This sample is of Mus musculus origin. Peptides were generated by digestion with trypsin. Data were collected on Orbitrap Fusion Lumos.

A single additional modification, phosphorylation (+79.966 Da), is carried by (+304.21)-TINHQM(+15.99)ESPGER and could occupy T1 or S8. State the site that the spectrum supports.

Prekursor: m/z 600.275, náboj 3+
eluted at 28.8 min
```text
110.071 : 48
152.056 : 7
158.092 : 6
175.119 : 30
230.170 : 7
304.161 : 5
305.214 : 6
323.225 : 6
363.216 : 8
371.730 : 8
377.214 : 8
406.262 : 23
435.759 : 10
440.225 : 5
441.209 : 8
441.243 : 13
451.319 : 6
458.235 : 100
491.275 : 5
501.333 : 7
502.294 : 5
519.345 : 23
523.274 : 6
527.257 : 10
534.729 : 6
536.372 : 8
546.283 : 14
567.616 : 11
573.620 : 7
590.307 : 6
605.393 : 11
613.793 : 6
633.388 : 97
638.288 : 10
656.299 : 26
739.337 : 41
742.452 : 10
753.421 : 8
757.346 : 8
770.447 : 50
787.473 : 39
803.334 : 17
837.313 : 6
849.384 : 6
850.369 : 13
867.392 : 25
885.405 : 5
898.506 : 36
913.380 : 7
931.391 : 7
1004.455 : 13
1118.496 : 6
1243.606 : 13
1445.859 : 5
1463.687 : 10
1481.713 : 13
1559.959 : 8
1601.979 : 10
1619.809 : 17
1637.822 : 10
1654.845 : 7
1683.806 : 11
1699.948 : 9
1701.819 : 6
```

The evidence from b(3) at 633.388, b(4) at 770.447 and b(5) at 898.506 fits S8 and not T1. S8 bears the modification, and the peptide is (+304.21)-TINHQM(+15.99)ES(+79.97)PGER.

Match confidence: 99%
What each peak is:
y(1) 175.119
y(2) 304.161
y(4) 458.235
b(1) 406.262
b(2) 519.345
b(3) 633.388
b(4) 770.447
b(5) 898.506
b(6)++ 523.274
y(1)-NH3 158.092
y(4)-H2O 440.225
y(4)-NH3 441.209
y(5)-H3PO4 527.257
y(6)-H3PO4 656.299
y(7)-H3PO4 803.334
y(7)-CH4SO 837.313
y(8)-H3PO4 931.391
y(9)-H3PO4++ 534.729
b(2)-H2O 501.333
b(4)-NH3 753.421
b(4)-NH3++ 377.214
b(5)-NH3++ 441.243
b(8)-H3PO4 1243.606
a(3) 605.393
a(4) 742.452
precursor-H3PO4+++ 567.616
imm(H) 110.071
intact tag 305.214